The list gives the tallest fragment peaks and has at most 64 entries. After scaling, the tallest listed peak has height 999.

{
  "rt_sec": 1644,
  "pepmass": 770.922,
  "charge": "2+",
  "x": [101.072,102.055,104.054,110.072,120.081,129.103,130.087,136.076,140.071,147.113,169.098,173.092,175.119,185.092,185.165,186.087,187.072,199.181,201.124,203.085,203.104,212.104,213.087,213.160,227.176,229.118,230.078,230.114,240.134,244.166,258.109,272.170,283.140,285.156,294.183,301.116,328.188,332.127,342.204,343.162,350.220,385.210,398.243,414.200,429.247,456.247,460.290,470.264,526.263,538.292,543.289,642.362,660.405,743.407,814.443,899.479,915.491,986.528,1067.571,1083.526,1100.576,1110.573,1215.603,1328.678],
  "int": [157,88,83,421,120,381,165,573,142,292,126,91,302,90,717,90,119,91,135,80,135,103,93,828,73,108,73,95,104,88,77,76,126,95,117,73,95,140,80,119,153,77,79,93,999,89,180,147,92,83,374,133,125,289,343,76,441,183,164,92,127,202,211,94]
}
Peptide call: VLLDNATATVNPGQK (near certain)
Modified residues: none; Molecular formula: C66H113N19O23; Calculated mass: 1539.8257 Da; Explained intensity: 62%; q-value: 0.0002; Measured neutral mass: 1539.829 Da; Order taken from the database: V1-L2, P12-Q14
Annotated peaks: 147.113 -> y1, 429.247 -> y4, 543.289 -> y5, 642.362 -> y6, 743.407 -> y7, 814.443 -> y8, 915.491 -> y9, 986.528 -> y10, 1100.576 -> y11, 1215.603 -> y12, 1328.678 -> y13, 213.160 -> b2, 899.479 -> b9, 129.103 -> y1-H2O, 130.087 -> y1-NH3, 526.263 -> y5-NH3, 538.292 -> b5-NH3, 185.165 -> a2, 173.092 -> internal AT, 186.087 -> internal NA, 199.181 -> internal LL-CO, 201.124 -> internal TV, 212.104 -> internal NP, 227.176 -> internal LL, 229.118 -> internal LD, 230.078 -> internal DN, 283.140 -> internal PGQ, 301.116 -> internal DNA, 342.204 -> internal LLD, 343.162 -> internal LDN, 414.200 -> internal LDNA, 456.247 -> internal LLDN, 101.072 -> imm Q

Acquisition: Peptides were generated by digestion with trypsin. Acquisition was done on Q Exactive.